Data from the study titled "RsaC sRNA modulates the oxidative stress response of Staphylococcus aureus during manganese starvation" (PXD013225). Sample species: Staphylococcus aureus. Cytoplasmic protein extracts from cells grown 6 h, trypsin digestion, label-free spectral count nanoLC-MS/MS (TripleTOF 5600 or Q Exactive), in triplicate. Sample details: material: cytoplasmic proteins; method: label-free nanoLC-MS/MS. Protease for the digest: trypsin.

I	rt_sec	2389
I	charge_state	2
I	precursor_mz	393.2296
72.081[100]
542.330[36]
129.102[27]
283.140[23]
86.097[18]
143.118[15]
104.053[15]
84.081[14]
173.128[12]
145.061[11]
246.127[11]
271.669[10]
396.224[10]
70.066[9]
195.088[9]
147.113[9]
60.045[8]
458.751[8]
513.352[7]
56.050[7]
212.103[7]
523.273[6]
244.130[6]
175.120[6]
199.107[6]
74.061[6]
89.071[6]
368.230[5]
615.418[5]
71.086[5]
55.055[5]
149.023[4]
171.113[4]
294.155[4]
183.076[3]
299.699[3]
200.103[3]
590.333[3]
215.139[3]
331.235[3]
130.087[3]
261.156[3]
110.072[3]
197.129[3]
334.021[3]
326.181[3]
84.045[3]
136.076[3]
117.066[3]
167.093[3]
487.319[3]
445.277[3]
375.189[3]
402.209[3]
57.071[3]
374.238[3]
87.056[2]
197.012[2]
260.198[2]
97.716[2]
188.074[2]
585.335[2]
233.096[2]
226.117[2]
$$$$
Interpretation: SGVPNAIK
Certainty: 99%
Mass error: +0.4 ppm | Cleavages seen: 6 of 7 | Observed mass: 784.445 Da | Order taken from the database: S1-G2
Peak labels: 60.045 -> a1; 70.066 -> imm. P; 72.081 -> imm. V; 84.081 -> imm. K-NH3; 86.097 -> imm. L/I; 87.056 -> imm. N; 117.066 -> a2; 129.102 -> y1-H2O; 130.087 -> y1-NH3; 145.061 -> b2; 147.113 -> y1; 197.129 -> int VP; 212.103 -> int PN; 226.117 -> b3-H2O; 244.130 -> b3; 260.198 -> y2; 271.669 -> y5^2; 283.140 -> int PNA; 331.235 -> y3; 396.224 -> int PNAI; 445.277 -> y4; 542.330 -> y5